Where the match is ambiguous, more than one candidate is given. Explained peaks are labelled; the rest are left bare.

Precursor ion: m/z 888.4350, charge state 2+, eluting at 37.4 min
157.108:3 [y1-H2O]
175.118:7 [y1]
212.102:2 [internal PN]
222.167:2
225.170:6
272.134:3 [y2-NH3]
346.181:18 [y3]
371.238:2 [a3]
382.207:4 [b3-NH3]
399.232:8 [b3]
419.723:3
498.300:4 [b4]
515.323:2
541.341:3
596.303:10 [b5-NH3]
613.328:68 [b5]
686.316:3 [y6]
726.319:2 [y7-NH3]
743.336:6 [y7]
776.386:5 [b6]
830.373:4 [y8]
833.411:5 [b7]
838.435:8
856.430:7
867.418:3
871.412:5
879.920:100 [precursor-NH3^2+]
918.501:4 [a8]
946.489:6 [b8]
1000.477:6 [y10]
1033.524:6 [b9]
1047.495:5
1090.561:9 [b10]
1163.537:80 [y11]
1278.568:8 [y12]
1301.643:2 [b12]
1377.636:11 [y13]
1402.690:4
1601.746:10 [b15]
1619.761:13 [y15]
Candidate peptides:
1. RLEVDYGLSGPNEGNR (secure, 99%)
Elemental formula: C74H118N24O27
Theoretical neutral mass: 1774.8598 Da
Share of listed intensity explained: 90%
Backbone bonds with an ion: 12 of 15
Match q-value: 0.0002
Stretches of unproven order: L2-E3, P11-N12, G14-N15

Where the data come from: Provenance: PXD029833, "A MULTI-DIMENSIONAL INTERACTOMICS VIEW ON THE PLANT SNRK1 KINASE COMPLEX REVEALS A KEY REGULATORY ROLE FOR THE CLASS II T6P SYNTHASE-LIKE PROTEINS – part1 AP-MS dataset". Material from Arabidopsis thaliana was analysed. The study maps the protein interaction landscape of the plant SnRK1 kinase complex in Arabidopsis. This part holds affinity purification–mass spectrometry runs of GSrhino-tagged SnRK1 subunits and interactors, expressed in cell cultures or seedlings, with some experiments using DSP cross-linking or digitonin. The proteins had been digested by trypsin.